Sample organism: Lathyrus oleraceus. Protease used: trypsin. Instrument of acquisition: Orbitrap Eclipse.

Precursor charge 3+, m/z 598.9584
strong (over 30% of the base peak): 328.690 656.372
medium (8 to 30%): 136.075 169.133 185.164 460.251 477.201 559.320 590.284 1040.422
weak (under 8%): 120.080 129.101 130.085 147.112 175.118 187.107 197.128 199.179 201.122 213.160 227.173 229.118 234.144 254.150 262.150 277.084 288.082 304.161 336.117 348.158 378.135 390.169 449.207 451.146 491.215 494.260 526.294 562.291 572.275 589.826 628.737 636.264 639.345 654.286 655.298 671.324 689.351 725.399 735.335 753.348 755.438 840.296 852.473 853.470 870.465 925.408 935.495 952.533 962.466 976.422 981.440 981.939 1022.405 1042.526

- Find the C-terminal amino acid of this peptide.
  Arginine, symbol R.

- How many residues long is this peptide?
  16 residues long.

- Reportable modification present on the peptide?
  Yes, the peptide is modified: oxidation on M3.

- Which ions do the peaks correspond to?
  175.12	y1
304.16	y2
460.25	y4
559.32	y5
656.37	y6
328.69	y6²⁺
755.44	y7
870.47	y8
201.12	b2
348.16	b3
477.20	b4
590.28	b5
753.35	b6
1040.42	b9
639.35	y6-NH3
572.28	b5-H2O
689.35	b6-CH4SO
735.34	b6-H2O
976.42	b9-CH4SO
1022.41	b9-H2O
449.21	a4
562.29	a5
169.13	internal VP-CO
197.13	internal VP
229.12	internal VE
254.15	internal PVG
277.08	internal M[+15.9949]E
288.08	internal GDD
336.12	internal YGD
378.14	internal TM[+15.9949]E
390.17	internal M[+15.9949]EL
451.15	internal YGDD
491.22	internal TM[+15.9949]EL
136.08	Y immonium

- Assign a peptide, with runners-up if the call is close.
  {"VTM[+15.9949]ELYGDDVPVGVER": "very strong, 99%"}

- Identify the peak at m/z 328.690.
  m/z 328.690 is identified as y6²⁺, representing the last 6 residues (PVGVER), charge 2+.

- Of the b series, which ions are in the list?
  b2, b3, b4, b5, b6 and b9.

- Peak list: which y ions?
  y1, y2, y4, y5, y6, y7 and y8.

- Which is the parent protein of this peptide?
  PPIase cyclophilin-type domain-containing protein (KIW84_041491, A0A9D4XD10, Pisum sativum), residues 114 to 129.